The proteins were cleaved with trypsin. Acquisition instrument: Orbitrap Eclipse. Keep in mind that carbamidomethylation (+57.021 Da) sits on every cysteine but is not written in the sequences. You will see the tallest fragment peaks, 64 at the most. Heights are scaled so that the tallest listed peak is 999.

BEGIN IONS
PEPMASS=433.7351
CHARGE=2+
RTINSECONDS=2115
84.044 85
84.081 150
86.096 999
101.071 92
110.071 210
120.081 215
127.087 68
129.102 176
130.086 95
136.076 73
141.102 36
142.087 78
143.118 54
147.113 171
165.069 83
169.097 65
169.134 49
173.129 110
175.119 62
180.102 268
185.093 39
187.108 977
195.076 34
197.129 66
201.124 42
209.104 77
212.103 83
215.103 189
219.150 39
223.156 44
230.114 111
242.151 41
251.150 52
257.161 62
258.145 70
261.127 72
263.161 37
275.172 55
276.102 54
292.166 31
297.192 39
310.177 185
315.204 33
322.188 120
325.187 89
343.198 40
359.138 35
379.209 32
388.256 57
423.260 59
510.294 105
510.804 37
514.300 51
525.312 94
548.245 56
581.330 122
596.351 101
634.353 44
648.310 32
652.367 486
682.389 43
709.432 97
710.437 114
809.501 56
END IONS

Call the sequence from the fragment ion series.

The precursor, m/z 433.7351 with charge state 2+, has neutral mass 865.456 Da.

For the y series, read from the C-terminus and start from water plus a proton (19.018):
y1 147.113: +128.095 = K
y2 310.177: +163.064 = Y
y3 423.260: +113.083 = L/I
y4 510.294: +87.034 = S
y5 581.330: +71.036 = A
y6 652.367: +71.037 = A
Subtract the last y ion from the whole peptide (MH+): 214.10 = a gap (could be D + V, in either order)

Reading, N- to C-terminus: [gap 214.10]AASLYK (unresolved stretches are given as masses). L stands for leucine or isoleucine, which have the same mass.

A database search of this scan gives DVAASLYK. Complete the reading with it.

The gap of 214.10 is DV, calculated 214.095.
Peptide mass: 865.455 Da (calculated).

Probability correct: 0.99
Ion assignments: 84.081 [immonium K-NH3]; 86.096 [immonium L/I]; 129.102 [y1-H2O]; 130.086 [y1-NH3]; 136.076 [immonium Y]; 147.113 [y1]; 173.129 [int SL-CO]; 187.108 [a2]; 201.124 [int SL]; 212.103 [int AAS-H2O]; 215.103 [b2]; 230.114 [int AAS]; 242.151 [int VAA]; 258.145 [a3]; 292.166 [y2-H2O]; 310.177 [y2]; 343.198 [int AASL]; 423.260 [y3]; 510.294 [y4]; 581.330 [y5]; 634.353 [y6-H2O]; 652.367 [y6]
Looks chimeric with: IM[+15.9949]QTVLAHLQK, 3+, precursor 433.25. Ions: 261.127 [b2]; 275.172 [y2]; 388.256 [y3]; 525.312 [y4]; 596.351 [y5]; 709.432 [y6]